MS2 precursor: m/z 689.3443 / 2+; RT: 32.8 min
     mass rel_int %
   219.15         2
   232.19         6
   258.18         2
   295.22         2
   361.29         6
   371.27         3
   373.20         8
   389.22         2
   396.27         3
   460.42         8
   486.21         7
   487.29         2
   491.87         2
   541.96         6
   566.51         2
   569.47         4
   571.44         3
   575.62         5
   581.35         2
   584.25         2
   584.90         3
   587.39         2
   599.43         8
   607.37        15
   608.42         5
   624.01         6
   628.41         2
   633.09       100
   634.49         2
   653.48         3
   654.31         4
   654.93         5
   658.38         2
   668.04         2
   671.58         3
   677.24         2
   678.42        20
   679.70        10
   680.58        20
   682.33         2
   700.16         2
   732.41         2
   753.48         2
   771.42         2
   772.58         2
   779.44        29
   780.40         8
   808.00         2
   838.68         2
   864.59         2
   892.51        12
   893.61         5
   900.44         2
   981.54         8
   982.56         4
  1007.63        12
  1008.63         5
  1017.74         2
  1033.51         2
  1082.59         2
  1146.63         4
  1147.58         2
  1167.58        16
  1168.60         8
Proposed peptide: LPC[+57.0215]DLTAFVEGR
Probability: 0.99
Other contenders: -
Modifications: carbamidomethylation on C3
Cleavages seen: 10 of 11
Source protein: dCTP deaminase, dUMP-forming (dcd, A0ABT5UPS4)
Location: 85-96
Interpreted peaks: y2 = 232.19, y3 = 361.29, b3 = 371.27, y4 = 460.42, b4 = 486.21, b4 13C = 487.29, a5 = 571.44, b5-H2O = 581.35, b5 = 599.43, y5 = 607.37, y5 13C = 608.42, y11 2+ = 633.09, y6 = 678.42, prec-H2O 2+ = 680.58, b6-H2O = 682.33, b7 = 771.42, y7 = 779.44, y7 13C = 780.40, y8 = 892.51, y8 13C = 893.61, b8-H2O = 900.44, y9 = 1007.63, y9 13C = 1008.63, b10 = 1146.63, b10 13C = 1147.58, y10 = 1167.58, y10 13C = 1168.60

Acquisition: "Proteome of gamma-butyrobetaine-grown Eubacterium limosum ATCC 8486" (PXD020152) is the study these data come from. The sample material stems from Eubacterium limosum. The sample: strain: ATCC 8486; genome: CP019962.1; material: cells; treatment: gamma-butyrobetaine as growth substrate; dose: 50 mM; medium: defined anaerobic low salt medium. The protein sample was treated with trypsin for digestion. Measurements were performed with Orbitrap Fusion as the instrument. Fragments were measured at unit resolution, so match them within 0.5 m/z.